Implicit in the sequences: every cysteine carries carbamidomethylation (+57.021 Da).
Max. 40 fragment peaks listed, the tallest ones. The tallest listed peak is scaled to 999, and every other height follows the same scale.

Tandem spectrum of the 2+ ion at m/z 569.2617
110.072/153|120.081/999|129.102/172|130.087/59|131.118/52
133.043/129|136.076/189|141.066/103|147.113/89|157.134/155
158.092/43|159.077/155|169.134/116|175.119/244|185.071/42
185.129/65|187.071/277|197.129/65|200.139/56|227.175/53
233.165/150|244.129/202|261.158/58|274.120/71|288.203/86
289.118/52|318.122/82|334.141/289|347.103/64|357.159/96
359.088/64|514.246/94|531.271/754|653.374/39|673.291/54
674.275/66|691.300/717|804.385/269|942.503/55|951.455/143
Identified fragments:
175.119	y1
531.271	y4
691.300	y5
804.385	y6
951.455	y7
187.071	b2
334.141	b3
158.092	y1-NH3
318.122	y2-NH3
514.246	y4-NH3
674.275	y5-NH3
159.077	a2
169.134	PV-CO internal
197.129	PV internal
233.165	FL-CO internal
261.158	FL internal
274.120	LC internal
357.159	CPV internal
120.081	imm(F)
133.043	imm(C(cam))
Top hit: GEFLCPVCR (confidence 99%)
Modified residues: only the fixed ones
Calculated monoisotopic mass: 1136.5107 Da
Matched intensity: 73%

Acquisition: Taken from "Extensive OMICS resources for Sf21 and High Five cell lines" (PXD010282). The study's record names Spodoptera frugiperda and Trichoplusia ni. Conditions of this sample: strain: Sf21; material: cells; extract: tryptic peptides, high pH reversed-phase prefractionated; method: MaxQuant Andromeda peak list, HCD FTMS. For digestion, trypsin was used. Peaks come from MaxQuant's processed lists, in which most multiply charged fragments are given as 1+.